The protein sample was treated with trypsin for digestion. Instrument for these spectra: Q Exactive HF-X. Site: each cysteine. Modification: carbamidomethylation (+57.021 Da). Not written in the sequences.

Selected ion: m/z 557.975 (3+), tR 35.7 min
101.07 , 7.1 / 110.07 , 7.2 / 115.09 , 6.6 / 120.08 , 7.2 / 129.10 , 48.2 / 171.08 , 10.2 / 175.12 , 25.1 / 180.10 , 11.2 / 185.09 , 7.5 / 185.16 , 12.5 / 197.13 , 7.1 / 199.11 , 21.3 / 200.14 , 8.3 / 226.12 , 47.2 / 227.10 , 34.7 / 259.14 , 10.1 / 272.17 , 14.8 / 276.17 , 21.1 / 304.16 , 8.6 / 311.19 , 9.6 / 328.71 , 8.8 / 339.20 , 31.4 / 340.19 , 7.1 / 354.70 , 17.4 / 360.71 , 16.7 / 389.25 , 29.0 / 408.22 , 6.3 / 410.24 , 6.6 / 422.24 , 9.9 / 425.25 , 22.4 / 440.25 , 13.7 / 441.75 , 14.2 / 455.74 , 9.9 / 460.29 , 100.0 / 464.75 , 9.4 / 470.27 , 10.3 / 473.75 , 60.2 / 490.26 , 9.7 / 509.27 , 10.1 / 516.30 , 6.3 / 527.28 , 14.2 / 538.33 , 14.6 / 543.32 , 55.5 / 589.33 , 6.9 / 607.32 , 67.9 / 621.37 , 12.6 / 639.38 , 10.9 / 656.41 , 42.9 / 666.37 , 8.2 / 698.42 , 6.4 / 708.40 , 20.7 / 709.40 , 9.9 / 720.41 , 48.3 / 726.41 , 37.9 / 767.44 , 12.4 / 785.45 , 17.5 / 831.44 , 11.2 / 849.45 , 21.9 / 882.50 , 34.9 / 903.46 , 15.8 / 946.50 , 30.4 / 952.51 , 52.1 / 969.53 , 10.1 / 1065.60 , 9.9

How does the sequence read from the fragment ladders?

The precursor at m/z 557.975, charge 3+, has a neutral mass of 1670.903 Da.

Reading from the C-terminal end, the y series starts at water plus a proton (19.018):
y1 175.12: +156.10 = R
y2 276.17: +101.05 = T
y3 389.25: +113.08 = L/I
y4 460.29: +71.04 = A
y5 607.32: +147.03 = M(+15.99)
y6 720.41: +113.09 = L/I
y7 849.45: +129.04 = E
y8 946.50: +97.05 = P
From the last y ion to the intact peptide (MH+): 725.41 = a stretch that the mass alone does not identify

Stepping through the b ions from the N-terminus, beginning from a proton (1.007):
b2 200.14: +199.13 = perhaps A + K (order unknown)
b4 425.25: +225.11 = perhaps P + Q (order unknown)
b5 538.33: +113.08 = L/I
b6 639.38: +101.05 = T
b7 726.41: +87.03 = S
b9 952.51: +226.10 = perhaps E + P (order unknown)
b10 1065.60: +113.09 = L/I

That gives (199.13 Da)(225.11 Da)LTSPELM[Oxidation]ALTR; these steps do not settle the rest. I and L are not distinguished.

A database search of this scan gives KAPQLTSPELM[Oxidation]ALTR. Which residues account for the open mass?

- KA: calculated 199.132, observed 199.13
- PQ: calculated 225.111, observed 225.11
Peptide mass: 1670.903 Da (calculated).

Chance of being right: 0.99
Matched peaks: y1+ 175.12, y2+ 276.17, y3+ 389.25, y4+ 460.29, y5+ 607.32, y5++ 304.16, y6+ 720.41, y6++ 360.71, y7+ 849.45, y8+ 946.50, y8++ 473.75, b2+ 200.14, b4+ 425.25, b5+ 538.33, b6+ 639.38, b7+ 726.41, b9+ 952.51, b10+ 1065.60, y2-NH3+ 259.14, y5-CH4SO+ 543.32, y5-CH4SO++ 272.17, y6-CH4SO+ 656.41, y6-CH4SO++ 328.71, y7-CH4SO+ 785.45, y7-H2O+ 831.44, y8-CH4SO+ 882.50, y8-CH4SO++ 441.75, y8-H2O++ 464.75, y9-CH4SO+ 969.53, b4-NH3+ 408.22, b6-H2O+ 621.37, b6-H2O++ 311.19, b7-H2O+ 708.40, b7-H2O++ 354.70, a7+ 698.42, int. SP 185.09, int. PE-CO 199.11, int. PQ 226.12, int. PE 227.10, int. PQL 339.20, int. PEL 340.19, int. APQL 410.24, int. PQLT 440.25, int. PQLTS 527.28, imm Q 101.07